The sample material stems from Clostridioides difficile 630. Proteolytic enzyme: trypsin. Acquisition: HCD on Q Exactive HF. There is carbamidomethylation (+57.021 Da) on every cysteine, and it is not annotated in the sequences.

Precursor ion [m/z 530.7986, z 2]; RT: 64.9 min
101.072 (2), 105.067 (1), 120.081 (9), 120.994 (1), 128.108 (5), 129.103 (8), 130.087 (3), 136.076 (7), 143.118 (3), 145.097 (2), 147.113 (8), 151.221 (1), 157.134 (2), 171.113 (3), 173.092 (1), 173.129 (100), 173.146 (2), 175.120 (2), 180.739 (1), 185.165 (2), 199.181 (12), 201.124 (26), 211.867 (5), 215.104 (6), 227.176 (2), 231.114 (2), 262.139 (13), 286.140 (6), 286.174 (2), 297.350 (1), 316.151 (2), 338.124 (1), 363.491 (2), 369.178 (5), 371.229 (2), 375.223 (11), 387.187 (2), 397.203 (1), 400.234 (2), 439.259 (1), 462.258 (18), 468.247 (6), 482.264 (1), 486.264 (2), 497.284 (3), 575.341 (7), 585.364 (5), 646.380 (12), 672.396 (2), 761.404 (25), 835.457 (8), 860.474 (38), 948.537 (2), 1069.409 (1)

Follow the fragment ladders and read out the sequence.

Since the precursor at m/z 530.7986 has charge 2+, its neutral mass is 1059.583 Da.

y series, read from the C-terminus, starting from water plus a proton (19.018):
y1 147.113: +128.095 = K
y2 262.139: +115.026 = D
y3 375.223: +113.084 = L/I
y4 462.258: +87.035 = S
y5 575.341: +113.083 = L/I
y6 646.380: +71.039 = A
y7 761.404: +115.024 = D
y8 860.474: +99.070 = V
Step from the final y ion to the whole peptide (MH+): 200.12 = a gap, perhaps L/I + S, or T + V

Here is the b series, read from the N-terminus and starting from a proton (1.007):
b2 201.124: +200.117 = a gap, perhaps L/I + S, or T + V
b 486.264: +285.140 = a gap, perhaps E + R, or V + W

Putting the steps together: {200.117}VDALSLDK. This is not a full sequence. Mass does not tell L from I, so L stands for either.

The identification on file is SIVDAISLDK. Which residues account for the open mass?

The gap of 200.117 is SI, calculated 200.116.
Peptide mass: 1059.581 Da (calculated).

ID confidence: 99%
Annotated peaks: y1 at 147.113, y2 at 262.139, y3 at 375.223, y4 at 462.258, y5 at 575.341, y6 at 646.380, y7 at 761.404, y8 at 860.474, b2 at 201.124, b5 at 486.264, y1-H2O at 129.103, y1-NH3 at 130.087, b4-H2O at 397.203, b5-H2O at 468.247, a2 at 173.129, int VD at 215.104, int VDA at 286.140, int SLD at 316.151, int DAIS at 387.187